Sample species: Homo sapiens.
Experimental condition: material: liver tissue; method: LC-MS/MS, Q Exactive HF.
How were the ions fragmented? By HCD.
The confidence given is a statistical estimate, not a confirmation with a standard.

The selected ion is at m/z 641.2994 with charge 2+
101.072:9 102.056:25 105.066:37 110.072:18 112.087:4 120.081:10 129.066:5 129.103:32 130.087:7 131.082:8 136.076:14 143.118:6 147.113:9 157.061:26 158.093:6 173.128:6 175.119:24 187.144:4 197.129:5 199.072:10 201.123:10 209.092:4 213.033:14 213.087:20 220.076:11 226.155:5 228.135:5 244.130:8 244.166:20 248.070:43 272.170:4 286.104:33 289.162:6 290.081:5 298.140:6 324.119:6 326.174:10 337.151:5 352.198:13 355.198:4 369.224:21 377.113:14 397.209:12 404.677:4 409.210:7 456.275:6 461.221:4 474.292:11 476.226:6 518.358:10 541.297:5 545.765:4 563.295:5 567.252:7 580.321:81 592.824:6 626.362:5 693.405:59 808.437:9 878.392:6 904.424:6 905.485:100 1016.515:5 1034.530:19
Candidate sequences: {"SC[+57.0215]EPDIPNPPR": "99%"}
Chemical formula: C53H84N16O19S
Calculated monoisotopic mass: 1280.5819 Da
Error: +1.8 ppm
Explained intensity: 52%
Protein match: Fibronectin type-III domain-containing protein 3A (FNDC3A, Q9Y2H6)
Protein positions: 368-378
Organism: Homo sapiens
Neutral mass: 1280.584 Da
Labelled peaks: 175.12 y1, 272.17 y2, 369.22 y3, 580.32 y5, 693.41 y6, 808.44 y7, 905.49 y8, 1034.53 y9, 248.07 b2, 377.11 b3, 158.09 y1-NH3, 352.20 y3-NH3, 563.30 y5-NH3, 1016.52 y9-H2O, 220.08 a2, 213.09 internal-PD, 290.08 internal-C[+57.0215]E, 326.17 internal-PDI, 102.06 imm. E, 112.09 imm. R-NH3